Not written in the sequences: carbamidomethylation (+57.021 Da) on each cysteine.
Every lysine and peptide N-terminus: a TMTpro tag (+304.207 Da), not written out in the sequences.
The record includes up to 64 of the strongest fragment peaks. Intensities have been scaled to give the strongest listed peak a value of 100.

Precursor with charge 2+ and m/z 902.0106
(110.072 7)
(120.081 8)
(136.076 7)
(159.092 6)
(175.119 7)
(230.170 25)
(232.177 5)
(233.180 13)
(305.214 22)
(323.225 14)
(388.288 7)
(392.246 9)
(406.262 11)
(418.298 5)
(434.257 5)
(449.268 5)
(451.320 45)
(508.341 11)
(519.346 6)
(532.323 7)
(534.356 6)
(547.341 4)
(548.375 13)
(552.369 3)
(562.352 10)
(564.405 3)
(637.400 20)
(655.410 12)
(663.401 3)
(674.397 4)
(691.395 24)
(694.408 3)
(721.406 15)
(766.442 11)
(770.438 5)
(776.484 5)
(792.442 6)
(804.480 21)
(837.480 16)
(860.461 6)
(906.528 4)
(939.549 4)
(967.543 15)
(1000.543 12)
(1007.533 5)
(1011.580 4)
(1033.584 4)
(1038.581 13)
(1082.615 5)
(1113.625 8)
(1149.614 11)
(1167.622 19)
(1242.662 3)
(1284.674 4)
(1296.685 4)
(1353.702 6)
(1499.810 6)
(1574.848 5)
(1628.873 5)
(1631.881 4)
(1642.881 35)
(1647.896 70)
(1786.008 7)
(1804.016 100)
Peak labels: 120.08 = imm F, 305.21 = whole tag, 406.26 = b1+, 451.32 = y1+, 508.34 = y2+, 519.35 = b2+, 637.40 = y3-H2O+, 655.41 = y3+, 721.41 = b4+, 770.44 = y4+, 792.44 = b5+, 1011.58 = y6+, 1033.58 = b7+, 1082.62 = y7+, 1284.67 = y9+
Best hit: TISDALQDFGK
Match confidence: 0.99
Chemical formula: C68[13C]14H133N15[15N]4O25
Precursor mass error: -0.3 ppm
Share of listed intensity explained: 23%
Source protein: Cytosolic phospholipase A2 gamma-like (LOC103052333, A0A9F5JB78)
Protein positions: 260-270
Species: Python bivittatus
Precursor neutral mass: 1802.007 Da
Order not shown by the fragments: S3-D4, L6-Q7

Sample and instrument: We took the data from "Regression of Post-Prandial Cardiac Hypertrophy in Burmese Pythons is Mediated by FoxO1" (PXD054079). Organism of origin: Python bivittatus. Experimental condition: material: heart ventricle tissue; mixed: pooled feeding timepoints (TMT multiplex). The sample was digested using trypsin. Acquired on Q Exactive HF-X. Fragments with a clear isotope pattern were recalculated as singly charged ions.